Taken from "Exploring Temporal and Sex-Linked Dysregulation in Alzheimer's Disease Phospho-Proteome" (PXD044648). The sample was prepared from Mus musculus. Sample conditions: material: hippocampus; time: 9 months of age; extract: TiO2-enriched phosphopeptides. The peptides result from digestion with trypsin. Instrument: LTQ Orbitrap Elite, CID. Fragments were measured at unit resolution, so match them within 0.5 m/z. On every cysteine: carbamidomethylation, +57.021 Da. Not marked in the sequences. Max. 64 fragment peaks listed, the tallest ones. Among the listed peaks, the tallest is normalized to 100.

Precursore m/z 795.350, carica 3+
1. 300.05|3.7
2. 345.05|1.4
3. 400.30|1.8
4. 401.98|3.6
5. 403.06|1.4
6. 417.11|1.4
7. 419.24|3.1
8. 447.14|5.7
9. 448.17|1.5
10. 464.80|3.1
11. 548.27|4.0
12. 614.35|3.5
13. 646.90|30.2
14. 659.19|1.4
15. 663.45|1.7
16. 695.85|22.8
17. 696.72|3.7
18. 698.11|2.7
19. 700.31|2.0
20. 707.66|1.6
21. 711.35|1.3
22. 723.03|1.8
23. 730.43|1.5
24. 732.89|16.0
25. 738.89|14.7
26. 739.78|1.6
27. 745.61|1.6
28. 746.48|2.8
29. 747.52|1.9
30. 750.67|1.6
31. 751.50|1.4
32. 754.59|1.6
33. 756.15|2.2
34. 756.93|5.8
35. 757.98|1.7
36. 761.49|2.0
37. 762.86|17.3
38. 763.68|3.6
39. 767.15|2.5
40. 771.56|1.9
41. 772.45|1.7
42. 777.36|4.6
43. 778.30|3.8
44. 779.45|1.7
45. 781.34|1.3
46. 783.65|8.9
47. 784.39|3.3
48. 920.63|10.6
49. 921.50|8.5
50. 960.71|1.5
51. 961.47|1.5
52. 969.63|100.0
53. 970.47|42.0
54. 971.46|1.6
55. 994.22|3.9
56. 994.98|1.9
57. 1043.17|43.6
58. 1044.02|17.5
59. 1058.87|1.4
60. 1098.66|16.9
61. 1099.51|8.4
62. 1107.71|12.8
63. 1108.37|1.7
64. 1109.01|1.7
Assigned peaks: 300.05 b(3); 419.24 a(4); 447.14 b(4); 448.17 b(4) isotope; 464.80 y(7)^2; 548.27 y(8)^2; 646.90 y(16)^3; 695.85 y(17)^3; 698.11 y(11)^2; 732.89 y(18)-18^3; 738.89 y(18)^3; 777.36 b(14)^2; 920.63 y(16)-98^2 or y(15)^2; 969.63 y(16)^2; 994.22 y(17)-98^2; 1043.17 y(17)^2; 1098.66 y(18)-18^2; 1107.71 y(18)^2
First choice: GIEFPM(ox)ADLDALS(ph)PIHT(ph)PQR
Confidence: 0.90
Next best: -
Mods: oxidation on M6, phosphorylation on S13 and phosphorylation on T17
Chemical formula: C98H156N26O37P2S
Protein's organism: Mus musculus
Neutral mass: 2383.028 Da